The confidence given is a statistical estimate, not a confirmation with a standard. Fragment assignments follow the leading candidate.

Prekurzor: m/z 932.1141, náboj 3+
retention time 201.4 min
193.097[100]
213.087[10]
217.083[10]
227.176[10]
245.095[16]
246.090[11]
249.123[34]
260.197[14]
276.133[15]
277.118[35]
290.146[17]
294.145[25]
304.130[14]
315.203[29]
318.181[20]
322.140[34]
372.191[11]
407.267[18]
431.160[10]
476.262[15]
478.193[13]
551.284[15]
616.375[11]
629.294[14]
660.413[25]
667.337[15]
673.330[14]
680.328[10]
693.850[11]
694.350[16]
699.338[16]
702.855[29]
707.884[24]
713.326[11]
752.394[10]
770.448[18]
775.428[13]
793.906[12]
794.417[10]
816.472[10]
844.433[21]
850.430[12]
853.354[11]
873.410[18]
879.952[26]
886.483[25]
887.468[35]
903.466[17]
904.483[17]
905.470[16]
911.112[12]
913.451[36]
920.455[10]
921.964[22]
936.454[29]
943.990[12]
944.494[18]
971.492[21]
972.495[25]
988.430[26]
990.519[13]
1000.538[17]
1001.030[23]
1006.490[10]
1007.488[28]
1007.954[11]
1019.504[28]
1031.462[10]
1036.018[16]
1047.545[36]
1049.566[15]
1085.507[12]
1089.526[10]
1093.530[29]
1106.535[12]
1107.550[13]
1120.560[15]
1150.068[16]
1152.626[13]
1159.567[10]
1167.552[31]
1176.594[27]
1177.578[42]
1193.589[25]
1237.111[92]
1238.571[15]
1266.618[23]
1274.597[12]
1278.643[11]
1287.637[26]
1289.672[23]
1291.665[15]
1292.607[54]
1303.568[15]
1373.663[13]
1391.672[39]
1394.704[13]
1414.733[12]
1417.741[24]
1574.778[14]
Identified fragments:
193.10: a1
294.15: a2
304.13: b2-H2O
322.14: b2
478.19: b4-H2O
551.28: y4
680.33: y5
850.43: y7
853.35: b7
913.45: y16-NH3++
921.96: y16++
971.49: y17++
1036.02: y18++
1093.53: y19++
1150.07: y20++
1167.55: y10
1193.59: y21++
1237.11: y22++
1266.62: y11
1278.64: y23-H2O++
1287.64: y23++
1394.70: y12
Best hit: [Carbamidomethyl]-YTSSLDEVYGDLKVTESGLEFQEK
P(correct): 0.75
Measured neutral mass: 2793.320 Da

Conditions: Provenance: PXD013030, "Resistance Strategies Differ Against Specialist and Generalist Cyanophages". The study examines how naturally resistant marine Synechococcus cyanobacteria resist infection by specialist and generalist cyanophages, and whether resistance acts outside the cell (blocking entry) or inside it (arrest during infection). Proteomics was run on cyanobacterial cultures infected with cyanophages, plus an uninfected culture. Recorded for this sample: organism: Synechococcus; treatment: cyanophage infection. Peptides were produced with trypsin as the protease. Fragmentation was carried out by HCD, with Q Exactive as the instrument.